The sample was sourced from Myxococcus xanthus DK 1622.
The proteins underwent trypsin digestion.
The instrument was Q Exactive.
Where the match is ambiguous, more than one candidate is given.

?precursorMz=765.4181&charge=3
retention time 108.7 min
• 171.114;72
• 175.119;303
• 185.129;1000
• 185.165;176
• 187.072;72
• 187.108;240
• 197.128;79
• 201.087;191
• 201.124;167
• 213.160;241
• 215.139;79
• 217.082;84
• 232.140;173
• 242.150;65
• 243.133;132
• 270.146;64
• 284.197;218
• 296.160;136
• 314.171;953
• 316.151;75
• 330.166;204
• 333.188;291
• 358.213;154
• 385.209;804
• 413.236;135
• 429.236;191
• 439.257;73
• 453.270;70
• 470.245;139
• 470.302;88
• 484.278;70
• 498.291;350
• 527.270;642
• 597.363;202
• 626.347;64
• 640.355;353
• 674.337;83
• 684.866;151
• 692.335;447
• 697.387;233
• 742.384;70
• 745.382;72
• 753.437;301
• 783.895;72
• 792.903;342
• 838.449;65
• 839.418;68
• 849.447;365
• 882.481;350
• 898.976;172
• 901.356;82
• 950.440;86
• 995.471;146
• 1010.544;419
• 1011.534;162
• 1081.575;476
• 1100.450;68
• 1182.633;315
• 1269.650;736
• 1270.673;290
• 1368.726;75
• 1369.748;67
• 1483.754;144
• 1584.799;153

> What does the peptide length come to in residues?
22 amino acid residues.

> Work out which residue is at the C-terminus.
Arginine (R).

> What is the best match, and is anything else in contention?
ALEALVLTDVSTAQELLGHTGR
Confidence in the match: confident
Competing matches: none found

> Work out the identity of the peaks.
175.12 y1 +R
232.14 y2 +G
333.19 y3 +T
470.25 y4 +H
527.27 y5 +G
640.36 y6 +L
753.44 y7 +L
882.48 y8 +E
1010.54 y9 +Q
1081.58 y10 +A
1182.63 y11 +T
1269.65 y12 +S
1368.73 y13 +V
684.87 y13^2
1483.75 y14 +D
742.38 y14^2
1584.80 y15 +T
792.90 y15^2
849.45 y16^2 +L
898.98 y17^2 +V
185.13 b2 +AL
314.17 b3 +E
385.21 b4 +A
498.29 b5 +L
597.36 b6 +V
783.90 y15-H2O^2
296.16 b3-H2O
171.11 internal LG
185.17 internal LV-CO
187.11 internal VS
197.13 internal LT-H2O
201.09 internal EA
213.16 internal LV
215.14 internal LT
217.08 internal TD
243.13 internal LE
284.20 internal ALV
316.15 internal TDV
330.17 internal LTD
413.24 internal EALV
429.24 internal VLTD
484.28 internal QELL

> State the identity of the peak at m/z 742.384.
The signal at m/z 742.384 is annotated y14^2: the last 14 residues (DVSTAQELLGHTGR), charge 2+.

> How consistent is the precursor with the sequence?
The expected m/z is 765.4165, making the error +2.0 ppm.

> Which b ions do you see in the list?
b2, b3, b4, b5 and b6.

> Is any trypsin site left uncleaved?
The peptide contains none.